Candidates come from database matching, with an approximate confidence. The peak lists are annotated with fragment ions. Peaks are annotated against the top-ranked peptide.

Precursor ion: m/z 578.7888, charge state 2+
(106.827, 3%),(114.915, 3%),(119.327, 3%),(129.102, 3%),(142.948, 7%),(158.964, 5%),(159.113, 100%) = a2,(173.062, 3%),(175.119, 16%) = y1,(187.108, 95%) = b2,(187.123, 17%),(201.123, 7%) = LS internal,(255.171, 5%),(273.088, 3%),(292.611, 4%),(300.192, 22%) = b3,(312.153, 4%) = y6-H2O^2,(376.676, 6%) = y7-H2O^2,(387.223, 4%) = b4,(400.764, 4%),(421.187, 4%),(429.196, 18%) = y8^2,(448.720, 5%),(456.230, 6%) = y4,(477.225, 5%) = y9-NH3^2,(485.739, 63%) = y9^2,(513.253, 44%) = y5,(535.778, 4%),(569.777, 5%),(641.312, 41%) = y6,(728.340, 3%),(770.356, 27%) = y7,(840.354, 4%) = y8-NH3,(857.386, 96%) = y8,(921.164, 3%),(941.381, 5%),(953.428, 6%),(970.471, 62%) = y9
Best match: SVLSEQGGSHR (confident)
Mass error: -0.2 ppm
Share of listed intensity explained: 87%
Backbone bonds with an ion: 7 of 10
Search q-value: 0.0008
Protein match: A-kinase anchor protein SPHKAP (Sphkap, Q6NSW3)
Measured neutral mass: 1155.563 Da
Specificity: one end was not made by the enzyme
Residues whose order the peaks leave open: S1-V2, G8-H10

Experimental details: Sample origin: Mus musculus. Experimental condition: material: brain. The proteins were cleaved with trypsin. Instrument used: Q Exactive.